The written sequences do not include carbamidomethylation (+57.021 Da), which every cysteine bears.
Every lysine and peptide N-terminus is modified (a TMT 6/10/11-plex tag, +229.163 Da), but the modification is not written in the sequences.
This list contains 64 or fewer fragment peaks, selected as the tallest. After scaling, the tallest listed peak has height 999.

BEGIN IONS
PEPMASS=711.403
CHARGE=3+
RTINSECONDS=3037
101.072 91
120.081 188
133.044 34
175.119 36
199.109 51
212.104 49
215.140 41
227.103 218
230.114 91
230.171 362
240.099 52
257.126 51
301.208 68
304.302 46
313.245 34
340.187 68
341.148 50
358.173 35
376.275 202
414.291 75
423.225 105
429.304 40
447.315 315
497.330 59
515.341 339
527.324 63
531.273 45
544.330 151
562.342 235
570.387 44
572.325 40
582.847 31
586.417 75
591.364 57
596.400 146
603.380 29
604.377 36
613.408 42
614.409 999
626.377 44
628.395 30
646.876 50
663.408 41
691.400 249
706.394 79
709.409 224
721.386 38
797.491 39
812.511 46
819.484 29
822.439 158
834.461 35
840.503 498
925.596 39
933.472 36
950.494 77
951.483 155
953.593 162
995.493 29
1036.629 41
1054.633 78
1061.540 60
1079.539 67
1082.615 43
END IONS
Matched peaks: nothing assigned
Possible sequences: no peptide assigned

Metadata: organism=Rattus norvegicus. Sample details: material: adenohypophysis; multiplexed conditions: negative control and GnRH (gonadorelin) treated. Proteolysis: trypsin. Spectra from Q Exactive HF, fragmentation method HCD.